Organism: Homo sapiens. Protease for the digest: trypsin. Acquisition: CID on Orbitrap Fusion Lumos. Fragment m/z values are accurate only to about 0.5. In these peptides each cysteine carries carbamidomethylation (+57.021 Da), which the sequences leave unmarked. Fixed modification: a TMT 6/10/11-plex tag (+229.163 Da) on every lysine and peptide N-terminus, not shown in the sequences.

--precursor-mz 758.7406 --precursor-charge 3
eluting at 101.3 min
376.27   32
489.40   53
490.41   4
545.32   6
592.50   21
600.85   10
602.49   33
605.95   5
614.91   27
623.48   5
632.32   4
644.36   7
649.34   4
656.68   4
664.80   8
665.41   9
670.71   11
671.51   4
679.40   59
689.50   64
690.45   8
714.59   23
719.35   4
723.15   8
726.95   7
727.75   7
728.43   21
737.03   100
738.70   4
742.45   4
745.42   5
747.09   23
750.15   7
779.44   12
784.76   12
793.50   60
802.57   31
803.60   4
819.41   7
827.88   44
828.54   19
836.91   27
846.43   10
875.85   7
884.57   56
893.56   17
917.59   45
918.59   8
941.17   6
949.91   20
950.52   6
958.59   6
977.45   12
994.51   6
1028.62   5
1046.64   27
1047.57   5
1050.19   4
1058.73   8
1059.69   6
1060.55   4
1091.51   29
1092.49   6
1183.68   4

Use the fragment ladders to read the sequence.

Given a precursor m/z of 758.7406 and a charge of 3+, the neutral mass equals 2273.200 Da.

y ions, from the C-terminus, starting at water plus a proton (19.018):
y1 376.27: +357.25 = K(+229.16)
y2 489.40: +113.13 = L/I
y3 602.49: +113.09 = L/I
y4 689.50: +87.01 = S
y5 802.57: +113.07 = L/I
y6 917.59: +115.02 = D
y7 1046.64: +129.05 = E
y8 1183.68: +137.04 = H
Whole peptide (MH+) minus the last y ion: 1090.53 = an unresolved gap

b series from the N-terminal end, starting value H+ (1.007):
b 545.32: +544.31 = a gap, perhaps E + W, after taking off the terminal +229.16
b 644.36: +99.04 = V
b 745.42: +101.06 = T
b 846.43: +101.01 = T
b 977.45: +131.02 = M
b 1091.51: +114.06 = N

Reading, N- to C-terminus: [544.31 Da]VTTMNHEDLSLLK (unresolved stretches are given as masses). Any L could be I.

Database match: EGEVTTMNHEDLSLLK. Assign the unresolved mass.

- [+229.1629]-EGE: calculated 544.270, observed 544.31
The whole peptide comes to 2273.198 Da, against 2273.200 measured.

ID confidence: firm, 99%
Fragment matches: [(376.27, "y1"), (489.40, "y2"), (490.41, "y2 M+1"), (545.32, "b3"), (592.50, "y8++"), (602.49, "y3"), (614.91, "b9++"), (644.36, "b4"), (649.34, "y9++"), (679.40, "b10++"), (689.50, "y4"), (690.45, "y4 M+1"), (737.03, "b11++"), (745.42, "b5"), (793.50, "b12++"), (802.57, "y5"), (803.60, "y5 M+1"), (827.88, "b13-H2O++"), (836.91, "b13++"), (846.43, "b6"), (884.57, "b14-H2O++"), (893.56, "b14++"), (917.59, "y6"), (918.59, "y6 M+1"), (958.59, "y15++"), (977.45, "b7"), (1028.62, "y7-H2O"), (1046.64, "y7"), (1047.57, "y7 M+1"), (1091.51, "b8"), (1092.49, "b8 M+1"), (1183.68, "y8")]